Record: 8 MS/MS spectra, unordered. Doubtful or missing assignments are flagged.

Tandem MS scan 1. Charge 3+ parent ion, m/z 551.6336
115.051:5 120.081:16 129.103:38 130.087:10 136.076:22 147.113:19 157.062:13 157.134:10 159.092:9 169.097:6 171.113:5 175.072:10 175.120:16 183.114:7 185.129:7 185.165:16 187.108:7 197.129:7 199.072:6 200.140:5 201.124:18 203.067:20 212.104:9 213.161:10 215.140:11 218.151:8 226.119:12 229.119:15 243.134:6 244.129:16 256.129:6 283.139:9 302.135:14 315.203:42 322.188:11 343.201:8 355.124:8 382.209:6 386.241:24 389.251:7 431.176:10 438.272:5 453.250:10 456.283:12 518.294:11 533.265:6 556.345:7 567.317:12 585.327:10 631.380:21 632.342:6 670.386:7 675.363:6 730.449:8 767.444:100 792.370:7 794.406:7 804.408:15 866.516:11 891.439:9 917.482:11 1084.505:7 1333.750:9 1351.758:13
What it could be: {"SDVEIDKVPNAVAPAK": "99%"}
Matched intensity: 49%; Cleavages seen: 11 of 15; Order taken from the database: S1-D2, I5-K7, A11-V12
Matched peaks:
115.051 5 ?
120.081 16 ?
129.103 38 y1-H2O
130.087 10 y1-NH3
136.076 22 ?
147.113 19 y1
157.062 13 ?
157.134 10 ?
159.092 9 ?
169.097 6 ?
171.113 5 ?
175.072 10 a2
175.120 16 ?
183.114 7 ?
185.129 7 ?
185.165 16 ?
187.108 7 ?
197.129 7 ?
199.072 6 ?
200.140 5 y2-H2O
201.124 18 y2-NH3
203.067 20 b2
212.104 9 ?
213.161 10 ?
215.140 11 ?
218.151 8 y2
226.119 12 ?
229.119 15 ?
243.134 6 ?
244.129 16 ?
256.129 6 ?
283.139 9 int PNA
302.135 14 b3
315.203 42 y3
322.188 11 ?
343.201 8 ?
355.124 8 ?
382.209 6 int VPNA
386.241 24 y4
389.251 7 ?
431.176 10 b4
438.272 5 ?
453.250 10 int PNAVA
456.283 12 int IDKV
518.294 11 ?
533.265 6 ?
556.345 7 y6
567.317 12 ?
585.327 10 ?
631.380 21 ?
632.342 6 ?
670.386 7 y7
675.363 6 ?
730.449 8 ?
767.444 100 y8
792.370 7 ?
794.406 7 ?
804.408 15 ?
866.516 11 y9
891.439 9 ?
917.482 11 ?
1084.505 7 ?
1333.750 9 y13-H2O
1351.758 13 y13

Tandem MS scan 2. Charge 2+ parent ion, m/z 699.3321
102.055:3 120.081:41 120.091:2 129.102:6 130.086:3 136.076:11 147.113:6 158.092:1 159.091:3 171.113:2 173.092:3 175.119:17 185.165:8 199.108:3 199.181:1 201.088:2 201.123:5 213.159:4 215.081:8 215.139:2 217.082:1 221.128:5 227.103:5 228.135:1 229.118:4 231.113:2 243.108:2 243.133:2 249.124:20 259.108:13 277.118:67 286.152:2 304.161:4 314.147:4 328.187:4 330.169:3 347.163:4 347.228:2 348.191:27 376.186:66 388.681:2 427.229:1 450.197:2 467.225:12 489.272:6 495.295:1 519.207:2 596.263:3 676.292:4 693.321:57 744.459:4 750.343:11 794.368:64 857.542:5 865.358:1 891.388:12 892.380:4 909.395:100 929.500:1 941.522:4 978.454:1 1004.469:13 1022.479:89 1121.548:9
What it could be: {"(fo)-TFVIDTPEYER": "85%"}
Matched intensity: 88%; Cleavages seen: 9 of 10; Order taken from the database: T1-F2
Matched peaks:
102.055 3 a1
120.081 41 immonium F
120.091 2 ?
129.102 6 ?
130.086 3 ?
136.076 11 immonium Y
147.113 6 ?
158.092 1 y1-NH3
159.091 3 ?
171.113 2 int TP-CO
173.092 3 ?
175.119 17 y1
185.165 8 int VI-CO
199.108 3 int TP
199.181 1 ?
201.088 2 ?
201.123 5 int ID-CO
213.159 4 int VI
215.081 8 ?
215.139 2 ?
217.082 1 int DT
221.128 5 ?
227.103 5 int PE
228.135 1 ?
229.118 4 int ID
231.113 2 ?
243.108 2 ?
243.133 2 ?
249.124 20 a2
259.108 13 b2-H2O
277.118 67 b2
286.152 2 y2-H2O
304.161 4 y2
314.147 4 ?
328.187 4 int VID
330.169 3 ?
347.163 4 y5^2+
347.228 2 ?
348.191 27 a3
376.186 66 b3
388.681 2 y6-H2O^2+
427.229 1 ?
450.197 2 y3-NH3
467.225 12 y3
489.272 6 b4
495.295 1 ?
519.207 2 int PEYE
596.263 3 y4
676.292 4 y5-NH3
693.321 57 y5
744.459 4 ?
750.343 11 ?
794.368 64 y6
857.542 5 ?
865.358 1 ?
891.388 12 y7-H2O
892.380 4 ?
909.395 100 y7
929.500 1 ?
941.522 4 ?
978.454 1 ?
1004.469 13 y8-H2O
1022.479 89 y8
1121.548 9 y9

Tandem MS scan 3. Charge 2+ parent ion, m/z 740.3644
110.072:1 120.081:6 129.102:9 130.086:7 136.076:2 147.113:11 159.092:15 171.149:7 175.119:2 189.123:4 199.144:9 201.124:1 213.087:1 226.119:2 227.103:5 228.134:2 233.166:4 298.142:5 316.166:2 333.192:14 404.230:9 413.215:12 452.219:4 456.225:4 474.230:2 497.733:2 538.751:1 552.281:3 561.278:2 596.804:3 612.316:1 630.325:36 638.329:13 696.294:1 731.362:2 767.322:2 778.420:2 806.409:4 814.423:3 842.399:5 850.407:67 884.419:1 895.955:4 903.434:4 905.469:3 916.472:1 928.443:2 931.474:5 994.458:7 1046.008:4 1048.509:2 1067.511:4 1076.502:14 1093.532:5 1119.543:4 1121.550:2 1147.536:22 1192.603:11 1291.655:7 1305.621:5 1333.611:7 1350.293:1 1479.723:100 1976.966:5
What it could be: {"(fo)-RVEPQPDPEAWK": "60%"}
Matched peaks:
110.072 1 ?
120.081 6 ?
129.102 9 y1-H2O
130.086 7 y1-NH3
136.076 2 ?
147.113 11 y1
159.092 15 immonium W
171.149 7 ?
175.119 2 ?
189.123 4 ?
199.144 9 ?
201.124 1 ?
213.087 1 int PD
226.119 2 int PQ
227.103 5 int EP
228.134 2 ?
233.166 4 ?
298.142 5 int PEA
316.166 2 y2-NH3
333.192 14 y2
404.230 9 y3
413.215 12 b3
452.219 4 ?
456.225 4 ?
474.230 2 b8^2+
497.733 2 ?
538.751 1 b9^2+
552.281 3 ?
561.278 2 ?
596.804 3 ?
612.316 1 y5-H2O
630.325 36 y5
638.329 13 b5
696.294 1 int PDPEAW
731.362 2 prec-H2O^2+
767.322 2 ?
778.420 2 ?
806.409 4 ?
814.423 3 ?
842.399 5 y7
850.407 67 b7
884.419 1 ?
895.955 4 ?
903.434 4 ?
905.469 3 ?
916.472 1 ?
928.443 2 ?
931.474 5 ?
994.458 7 ?
1046.008 4 ?
1048.509 2 a9
1067.511 4 y9
1076.502 14 b9
1093.532 5 ?
1119.543 4 a10
1121.550 2 ?
1147.536 22 b10
1192.603 11 ?
1291.655 7 ?
1305.621 5 a11
1333.611 7 b11
1350.293 1 ?
1479.723 100 prec
1976.966 5 ?

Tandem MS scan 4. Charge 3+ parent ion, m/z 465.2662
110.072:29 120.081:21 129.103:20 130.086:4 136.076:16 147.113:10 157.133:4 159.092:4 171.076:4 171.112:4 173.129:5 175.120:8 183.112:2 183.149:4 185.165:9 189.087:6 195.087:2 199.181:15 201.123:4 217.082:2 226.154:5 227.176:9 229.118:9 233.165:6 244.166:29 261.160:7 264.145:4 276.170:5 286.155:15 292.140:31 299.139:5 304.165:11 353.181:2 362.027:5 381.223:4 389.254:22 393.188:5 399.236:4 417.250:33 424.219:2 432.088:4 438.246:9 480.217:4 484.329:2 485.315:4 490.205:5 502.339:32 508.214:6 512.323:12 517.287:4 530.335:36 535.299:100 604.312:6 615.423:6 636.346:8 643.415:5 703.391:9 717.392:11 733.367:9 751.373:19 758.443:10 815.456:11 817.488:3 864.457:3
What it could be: {"(fo)-KFLLIDTPGHPK": "75%"}
Matched peaks:
110.072 29 immonium H
120.081 21 immonium F
129.103 20 a1
130.086 4 y1-NH3
136.076 16 ?
147.113 10 y1
157.133 4 ?
159.092 4 ?
171.076 4 ?
171.112 4 ?
173.129 5 ?
175.120 8 ?
183.112 2 ?
183.149 4 ?
185.165 9 ?
189.087 6 int DT-CO
195.087 2 int GH
199.181 15 int LL-CO
201.123 4 int ID-CO
217.082 2 int DT
226.154 5 y2-H2O
227.176 9 int LL
229.118 9 int ID
233.165 6 int FL-CO
244.166 29 y2
261.160 7 int FL
264.145 4 ?
276.170 5 a2
286.155 15 b2-H2O
292.140 31 int PGH
299.139 5 ?
304.165 11 b2
353.181 2 ?
362.027 5 ?
381.223 4 y3
389.254 22 a3
393.188 5 int TPGH
399.236 4 b3-H2O
417.250 33 b3
424.219 2 y8-NH3^2+
432.088 4 ?
438.246 9 y4
480.217 4 ?
484.329 2 ?
485.315 4 ?
490.205 5 ?
502.339 32 a4
508.214 6 ?
512.323 12 b4-H2O
517.287 4 ?
530.335 36 b4
535.299 100 y5
604.312 6 ?
615.423 6 a5
636.346 8 y6
643.415 5 b5
703.391 9 ?
717.392 11 ?
733.367 9 y7-H2O
751.373 19 y7
758.443 10 b6
815.456 11 ?
817.488 3 ?
864.457 3 y8

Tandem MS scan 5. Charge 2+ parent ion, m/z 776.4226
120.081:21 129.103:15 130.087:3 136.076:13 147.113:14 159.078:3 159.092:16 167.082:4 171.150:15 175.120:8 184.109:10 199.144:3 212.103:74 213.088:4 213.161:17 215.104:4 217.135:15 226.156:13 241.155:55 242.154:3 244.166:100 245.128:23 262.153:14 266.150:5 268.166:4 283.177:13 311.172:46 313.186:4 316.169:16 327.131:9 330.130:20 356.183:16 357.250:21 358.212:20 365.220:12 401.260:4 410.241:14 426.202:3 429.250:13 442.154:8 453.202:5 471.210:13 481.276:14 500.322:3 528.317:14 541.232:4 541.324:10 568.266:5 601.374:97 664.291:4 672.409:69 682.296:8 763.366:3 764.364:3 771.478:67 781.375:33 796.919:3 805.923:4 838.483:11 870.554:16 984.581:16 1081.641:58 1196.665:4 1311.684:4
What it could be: {"(fo)-LVDDPNVVAPFLPK": "85%"}
Matched intensity: 87%; Cleavages seen: 11 of 13; Order taken from the database: L1-V2, P10-F11
Matched peaks:
120.081 21 immonium F
129.103 15 y1-H2O
130.087 3 y1-NH3
136.076 13 ?
147.113 14 y1
159.078 3 ?
159.092 16 ?
167.082 4 ?
171.150 15 int VV-CO
175.120 8 ?
184.109 10 int PN-CO
199.144 3 int VV
212.103 74 int PN
213.088 4 int DP
213.161 17 a2
215.104 4 int VD
217.135 15 int PF-CO
226.156 13 y2-H2O
241.155 55 b2
242.154 3 ?
244.166 100 y2
245.128 23 int PF
262.153 14 ?
266.150 5 ?
268.166 4 int VAP
283.177 13 ?
311.172 46 int PNV
313.186 4 int NVV
316.169 16 int APF
327.131 9 int DPN
330.130 20 int VDD
356.183 16 b3
357.250 21 y3
358.212 20 int PFL
365.220 12 ?
401.260 4 ?
410.241 14 int PNVV
426.202 3 int DPNV
429.250 13 int APFL
442.154 8 ?
453.202 5 b4-H2O
471.210 13 b4
481.276 14 int PNVVA
500.322 3 ?
528.317 14 ?
541.232 4 ?
541.324 10 y10^2+
568.266 5 b5
601.374 97 y5
664.291 4 b6-H2O
672.409 69 y6
682.296 8 ?
763.366 3 b7-H2O
764.364 3 ?
771.478 67 y7
781.375 33 b7
796.919 3 ?
805.923 4 ?
838.483 11 ?
870.554 16 y8
984.581 16 y9
1081.641 58 y10
1196.665 4 y11
1311.684 4 y12

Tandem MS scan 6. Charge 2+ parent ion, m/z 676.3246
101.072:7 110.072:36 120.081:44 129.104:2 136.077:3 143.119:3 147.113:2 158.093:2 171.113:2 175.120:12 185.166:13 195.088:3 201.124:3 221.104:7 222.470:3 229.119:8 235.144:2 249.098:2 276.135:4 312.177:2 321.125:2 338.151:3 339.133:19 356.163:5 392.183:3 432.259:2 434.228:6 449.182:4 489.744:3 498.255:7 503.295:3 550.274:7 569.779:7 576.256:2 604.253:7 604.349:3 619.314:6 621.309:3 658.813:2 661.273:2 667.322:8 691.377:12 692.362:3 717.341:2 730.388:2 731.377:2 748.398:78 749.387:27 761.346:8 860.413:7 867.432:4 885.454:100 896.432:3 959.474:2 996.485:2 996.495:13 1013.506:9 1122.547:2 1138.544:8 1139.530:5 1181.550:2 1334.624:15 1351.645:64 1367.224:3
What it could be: {"(fo)-YFQHGSTASGLR": "80%"}
Matched peaks:
101.072 7 immonium Q
110.072 36 immonium H
120.081 44 immonium F
129.104 2 ?
136.077 3 immonium Y
143.119 3 int GL-CO
147.113 2 ?
158.093 2 y1-NH3
171.113 2 int GL
175.120 12 y1
185.166 13 ?
195.088 3 int HG
201.124 3 ?
221.104 7 ?
222.470 3 ?
229.119 8 ?
235.144 2 ?
249.098 2 ?
276.135 4 int FQ
312.177 2 ?
321.125 2 b2-H2O
338.151 3 ?
339.133 19 b2
356.163 5 ?
392.183 3 ?
432.259 2 y4
434.228 6 y9-H2O^2+
449.182 4 b3-H2O
489.744 3 ?
498.255 7 y10-H2O^2+
503.295 3 y5
550.274 7 ?
569.779 7 ?
576.256 2 a4
604.253 7 b4
604.349 3 y6
619.314 6 ?
621.309 3 ?
658.813 2 ?
661.273 2 b5
667.322 8 prec-H2O^2+
691.377 12 y7
692.362 3 ?
717.341 2 ?
730.388 2 y8-H2O
731.377 2 y8-NH3
748.398 78 y8
749.387 27 ?
761.346 8 ?
860.413 7 ?
867.432 4 y9-H2O
885.454 100 y9
896.432 3 ?
959.474 2 ?
996.485 2 y10-NH3
996.495 13 ?
1013.506 9 y10
1122.547 2 ?
1138.544 8 ?
1139.530 5 ?
1181.550 2 ?
1334.624 15 ?
1351.645 64 prec
1367.224 3 ?

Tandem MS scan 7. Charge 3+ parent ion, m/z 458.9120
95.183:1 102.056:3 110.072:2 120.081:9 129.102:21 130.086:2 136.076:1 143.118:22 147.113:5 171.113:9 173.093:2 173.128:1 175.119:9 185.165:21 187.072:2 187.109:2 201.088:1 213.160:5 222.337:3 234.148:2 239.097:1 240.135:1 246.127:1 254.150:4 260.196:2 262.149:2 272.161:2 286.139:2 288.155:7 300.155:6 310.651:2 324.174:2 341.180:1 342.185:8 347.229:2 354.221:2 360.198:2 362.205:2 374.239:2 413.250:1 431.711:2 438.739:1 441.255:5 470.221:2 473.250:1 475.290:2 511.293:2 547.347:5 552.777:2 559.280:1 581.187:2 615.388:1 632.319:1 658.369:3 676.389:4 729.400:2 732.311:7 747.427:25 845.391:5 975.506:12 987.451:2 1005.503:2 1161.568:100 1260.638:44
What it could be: {"IVGEIIEEC(cam)RR via the M+1 peak": "99%"}
Matched intensity: 54%; Cleavages seen: 8 of 10; Order taken from the database: I6-E7, C9-R10
Matched peaks:
95.183 1 ?
102.056 3 immonium E
110.072 2 ?
120.081 9 ?
129.102 21 ?
130.086 2 ?
136.076 1 ?
143.118 22 ?
147.113 5 ?
171.113 9 ?
173.093 2 ?
173.128 1 ?
175.119 9 y1
185.165 21 a2
187.072 2 int GE
187.109 2 ?
201.088 1 ?
213.160 5 b2
222.337 3 ?
234.148 2 ?
239.097 1 ?
240.135 1 ?
246.127 1 y3^2+
254.150 4 ?
260.196 2 ?
262.149 2 ?
272.161 2 ?
286.139 2 int VGE
288.155 7 ?
300.155 6 int GEI
310.651 2 y4^2+
324.174 2 ?
341.180 1 ?
342.185 8 ?
347.229 2 ?
354.221 2 ?
360.198 2 ?
362.205 2 ?
374.239 2 ?
413.250 1 ?
431.711 2 y6^2+
438.739 1 ?
441.255 5 ?
470.221 2 ?
473.250 1 ?
475.290 2 ?
511.293 2 ?
547.347 5 ?
552.777 2 y8^2+
559.280 1 ?
581.187 2 ?
615.388 1 ?
632.319 1 ?
658.369 3 ?
676.389 4 ?
729.400 2 ?
732.311 7 y5-NH3
747.427 25 ?
845.391 5 y6-NH3
975.506 12 y7
987.451 2 ?
1005.503 2 ?
1161.568 100 y9
1260.638 44 y10

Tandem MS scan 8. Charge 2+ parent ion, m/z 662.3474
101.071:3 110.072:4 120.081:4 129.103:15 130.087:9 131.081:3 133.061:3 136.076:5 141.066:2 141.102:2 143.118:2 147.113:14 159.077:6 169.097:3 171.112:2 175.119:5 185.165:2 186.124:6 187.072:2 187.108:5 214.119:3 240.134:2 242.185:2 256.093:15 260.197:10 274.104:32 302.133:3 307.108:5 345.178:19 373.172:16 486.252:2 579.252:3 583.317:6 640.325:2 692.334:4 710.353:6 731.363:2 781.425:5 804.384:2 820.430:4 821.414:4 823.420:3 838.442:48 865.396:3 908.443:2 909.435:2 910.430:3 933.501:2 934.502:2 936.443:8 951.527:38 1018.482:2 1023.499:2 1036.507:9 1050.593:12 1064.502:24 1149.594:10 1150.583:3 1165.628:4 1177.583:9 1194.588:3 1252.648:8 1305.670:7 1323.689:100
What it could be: no peptide assigned

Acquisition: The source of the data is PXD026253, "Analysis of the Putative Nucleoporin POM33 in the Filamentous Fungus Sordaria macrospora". The sample analysed here came from Sordaria macrospora. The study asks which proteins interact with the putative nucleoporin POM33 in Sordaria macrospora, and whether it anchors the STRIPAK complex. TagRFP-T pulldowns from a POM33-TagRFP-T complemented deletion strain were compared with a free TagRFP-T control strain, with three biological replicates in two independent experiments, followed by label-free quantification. Proteolysis was carried out with trypsin. MS used: Q Exactive HF. Note that fragments of known charge are reported as if singly charged.